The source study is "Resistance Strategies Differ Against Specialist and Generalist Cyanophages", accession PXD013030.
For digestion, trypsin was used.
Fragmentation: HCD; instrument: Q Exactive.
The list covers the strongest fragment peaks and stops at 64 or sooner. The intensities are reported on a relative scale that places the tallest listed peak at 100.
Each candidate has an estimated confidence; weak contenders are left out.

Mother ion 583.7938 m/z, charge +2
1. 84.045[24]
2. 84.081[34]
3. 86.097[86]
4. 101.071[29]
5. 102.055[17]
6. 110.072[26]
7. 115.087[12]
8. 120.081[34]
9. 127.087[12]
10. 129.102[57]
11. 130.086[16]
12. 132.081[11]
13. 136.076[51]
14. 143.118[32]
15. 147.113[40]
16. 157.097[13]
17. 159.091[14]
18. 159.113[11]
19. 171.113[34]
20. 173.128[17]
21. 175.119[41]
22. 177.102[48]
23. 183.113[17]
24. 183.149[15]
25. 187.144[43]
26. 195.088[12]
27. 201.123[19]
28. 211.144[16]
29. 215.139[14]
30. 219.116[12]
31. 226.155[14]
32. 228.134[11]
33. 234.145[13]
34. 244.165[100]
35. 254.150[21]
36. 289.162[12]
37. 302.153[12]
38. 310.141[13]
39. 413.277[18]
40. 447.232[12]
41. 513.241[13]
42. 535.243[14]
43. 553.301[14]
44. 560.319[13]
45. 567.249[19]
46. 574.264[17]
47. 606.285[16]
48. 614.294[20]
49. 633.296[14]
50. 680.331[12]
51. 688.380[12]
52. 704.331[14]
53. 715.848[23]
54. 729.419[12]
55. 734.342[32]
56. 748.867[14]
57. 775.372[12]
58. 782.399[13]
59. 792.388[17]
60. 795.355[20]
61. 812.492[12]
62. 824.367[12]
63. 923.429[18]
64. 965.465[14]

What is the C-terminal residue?
Lysine, written K.

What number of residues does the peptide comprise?
Length: 10 residues.

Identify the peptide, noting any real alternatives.
TPWQTPPDPK
Chance of being right: 0.98

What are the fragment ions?
84.05 is imm(Q-17), 84.08 is imm(K-17), 101.07 is imm(Q), 129.10 is y1-18, 130.09 is y1-17, 147.11 is y1, 159.09 is imm(W), 171.11 is a2, 226.16 is y2-18, 244.17 is y2, 513.24 is b4, 553.30 is y5, 614.29 is b5, 782.40 is y7, 923.43 is b8